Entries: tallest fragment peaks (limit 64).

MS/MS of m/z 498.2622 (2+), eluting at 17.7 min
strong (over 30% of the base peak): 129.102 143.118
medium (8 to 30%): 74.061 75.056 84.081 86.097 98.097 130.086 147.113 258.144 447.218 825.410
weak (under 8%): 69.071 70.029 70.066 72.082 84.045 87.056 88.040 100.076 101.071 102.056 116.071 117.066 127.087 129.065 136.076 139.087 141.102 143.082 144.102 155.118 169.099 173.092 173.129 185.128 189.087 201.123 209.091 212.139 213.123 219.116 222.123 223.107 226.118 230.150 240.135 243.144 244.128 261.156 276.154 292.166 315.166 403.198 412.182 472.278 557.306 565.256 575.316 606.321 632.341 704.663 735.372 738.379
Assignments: 147.113: y1, 261.156: y2, 447.218: y4, 575.316: y5, 738.379: y6, 825.410: y7, 258.144: b2, 606.321: b5, 735.372: b6, 129.102: y1-H2O, 130.086: y1-NH3, 243.144: y2-H2O, 244.128: y2-NH3, 557.306: y5-H2O, 240.135: b2-H2O, 403.198: b3-H2O, 143.118: a1, 230.150: a2, 292.166: YK internal, 315.166: KGE internal, 84.045: imm(E-H2O), 84.081: imm(K-NH3), 86.097: imm(L/I), 87.056: imm(N), 102.056: imm(E), 136.076: imm(Y)
Match: (+57.02)-ISYKGENK
Confidence in the match: 90%
Elemental formula: C43H70N12O15
Matched intensity: 75%
Cleavages seen: 7 of 7
Observed mass: 994.510 Da
Residues the ladder does not order: none

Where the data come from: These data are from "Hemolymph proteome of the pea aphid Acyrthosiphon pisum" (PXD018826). Species of origin: Acyrthosiphon pisum. Recorded for this sample: strain: LL01; material: hemolymph; extract: hemolymph supernatant, 2D gel spot, trypsin digest; fraction: 2D gel spot 7. Proteins were digested with trypsin. Data were collected on Q Exactive.